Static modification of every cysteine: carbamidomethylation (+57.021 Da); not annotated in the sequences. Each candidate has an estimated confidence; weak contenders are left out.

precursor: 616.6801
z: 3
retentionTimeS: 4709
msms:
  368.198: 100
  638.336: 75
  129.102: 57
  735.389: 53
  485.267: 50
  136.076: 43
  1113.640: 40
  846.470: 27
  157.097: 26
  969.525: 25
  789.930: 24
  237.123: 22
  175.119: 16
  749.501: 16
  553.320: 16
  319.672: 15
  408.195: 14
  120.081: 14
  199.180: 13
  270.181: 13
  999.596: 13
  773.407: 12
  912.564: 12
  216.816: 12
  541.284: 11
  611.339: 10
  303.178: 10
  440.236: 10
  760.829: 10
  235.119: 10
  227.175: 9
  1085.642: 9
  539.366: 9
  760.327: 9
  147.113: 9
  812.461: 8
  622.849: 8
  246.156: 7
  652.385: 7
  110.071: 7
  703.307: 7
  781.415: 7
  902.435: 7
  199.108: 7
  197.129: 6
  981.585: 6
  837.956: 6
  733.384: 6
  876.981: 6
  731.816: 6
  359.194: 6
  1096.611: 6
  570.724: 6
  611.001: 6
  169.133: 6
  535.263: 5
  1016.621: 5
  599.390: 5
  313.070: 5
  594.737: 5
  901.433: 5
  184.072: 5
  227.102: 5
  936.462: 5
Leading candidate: (+43.01)-IIIRPLYSNPPTHGAR
Estimated probability: 0.75
Precursor neutral mass: 1847.018 Da
Labelled peaks: y(1) at 175.119; y(2) at 246.156; y(3) at 303.178; y(4) at 440.236; y(5) at 541.284; y(6) at 638.336; y(6)^2+ at 319.672; y(7) at 735.389; y(7)^2+ at 368.198; y(9) at 936.462; y(13)^2+ at 733.384; y(14)^2+ at 789.930; y(15)^2+ at 846.470; b(1) at 157.097; b(2) at 270.181; b(4) at 539.366; b(6) at 749.501; b(7) at 912.564; b(8) at 999.596; b(9) at 1113.640; y(7)-18^2+ at 359.194; y(14)-17^2+ at 781.415; y(15)-17^2+ at 837.956; b(8)-18 at 981.585; b(9)-17 at 1096.611; a(1) at 129.102; a(9) at 1085.642; prec-17^3+ at 611.001; internal PT at 199.108; internal II-28 at 199.180; internal II at 227.175; Imm-H at 110.071; Imm-Y at 136.076; prec-17^3+ iso1 at 611.339

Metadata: The specimen is from Phaffia rhodozyma. Digestion was done with trypsin. MS/MS on Q Exactive HF-X, fragmentation by HCD.